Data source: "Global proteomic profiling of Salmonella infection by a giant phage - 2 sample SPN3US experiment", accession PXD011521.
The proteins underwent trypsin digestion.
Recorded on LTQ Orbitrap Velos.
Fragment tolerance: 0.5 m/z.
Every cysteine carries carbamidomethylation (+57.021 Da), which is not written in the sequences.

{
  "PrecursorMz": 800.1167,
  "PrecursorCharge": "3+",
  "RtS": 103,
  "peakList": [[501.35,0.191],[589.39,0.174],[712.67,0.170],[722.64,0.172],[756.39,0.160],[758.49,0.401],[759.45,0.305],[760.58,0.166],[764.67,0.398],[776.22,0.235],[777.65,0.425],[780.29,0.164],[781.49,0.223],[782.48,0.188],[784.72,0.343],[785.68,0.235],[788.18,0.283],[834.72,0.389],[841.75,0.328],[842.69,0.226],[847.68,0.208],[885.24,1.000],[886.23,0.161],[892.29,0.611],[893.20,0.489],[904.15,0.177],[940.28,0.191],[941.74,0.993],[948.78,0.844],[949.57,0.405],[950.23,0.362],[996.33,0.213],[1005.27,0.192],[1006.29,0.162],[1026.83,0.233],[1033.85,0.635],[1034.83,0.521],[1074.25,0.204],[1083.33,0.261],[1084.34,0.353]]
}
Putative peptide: ACVGIITNP[Oxidation]VNTTVAIAAEVLKK
Confidence: 25%
Annotated peaks: 501.35 is b5 | 758.49 is y7 | 764.67 is b15++ | 847.68 is b17-H2O++ | 892.29 is b18++ | 1084.34 is y21++